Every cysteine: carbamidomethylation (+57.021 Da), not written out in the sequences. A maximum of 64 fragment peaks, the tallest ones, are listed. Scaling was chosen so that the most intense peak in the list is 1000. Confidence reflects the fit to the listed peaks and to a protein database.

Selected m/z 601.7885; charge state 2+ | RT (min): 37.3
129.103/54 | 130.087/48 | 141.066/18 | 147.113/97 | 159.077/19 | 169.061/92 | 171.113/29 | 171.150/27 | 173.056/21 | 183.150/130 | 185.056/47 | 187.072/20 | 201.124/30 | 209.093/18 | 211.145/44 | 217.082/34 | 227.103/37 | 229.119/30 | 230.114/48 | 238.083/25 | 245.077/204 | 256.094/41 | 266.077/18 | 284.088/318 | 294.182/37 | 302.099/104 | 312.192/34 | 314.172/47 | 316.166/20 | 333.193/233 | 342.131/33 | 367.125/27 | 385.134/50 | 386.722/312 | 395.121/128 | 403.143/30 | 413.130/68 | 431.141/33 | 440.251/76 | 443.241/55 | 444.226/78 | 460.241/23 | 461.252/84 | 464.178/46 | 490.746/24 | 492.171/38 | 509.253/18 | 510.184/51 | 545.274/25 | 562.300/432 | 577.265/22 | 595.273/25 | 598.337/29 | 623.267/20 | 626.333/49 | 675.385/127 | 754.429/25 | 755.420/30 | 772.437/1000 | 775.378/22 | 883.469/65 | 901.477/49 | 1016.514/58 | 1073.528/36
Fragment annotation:
mz,ion
147.113,y(1)
333.193,y(2)
461.252,y(3)
562.300,y(4)
675.385,y(5)
772.437,y(6)
386.722,y(6)^2
901.477,y(7)
1016.514,y(8)
1073.528,y(9)
187.072,b(2)
302.099,b(3)
431.141,b(4)
129.103,y(1)-H2O
130.087,y(1)-NH3
316.166,y(2)-NH3
443.241,y(3)-H2O
444.226,y(3)-NH3
545.274,y(4)-NH3
754.429,y(6)-H2O
883.469,y(7)-H2O
169.061,b(2)-H2O
284.088,b(3)-H2O
413.130,b(4)-H2O
510.184,b(5)-H2O
623.267,b(6)-H2O
159.077,a(2)
173.056,internal GD
183.150,internal PI-CO
209.093,internal EP-H2O
211.145,internal PI
217.082,internal DE-CO
227.103,internal EP
230.114,internal TQ
245.077,internal DE
294.182,internal PIT-H2O
312.192,internal PIT
342.131,internal DEP
440.251,internal PITQ
626.333,internal PITQW
Rank 1: EGDEPITQWK
How sure: very high
PTMs: none; Monoisotopic mass: 1201.5615 Da; Precursor mass error: +0.8 ppm; Bond coverage: 9 of 9; Stretches of unproven order: none

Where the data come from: The sample was obtained from Homo sapiens. The digestion used trypsin. These are HCD spectra.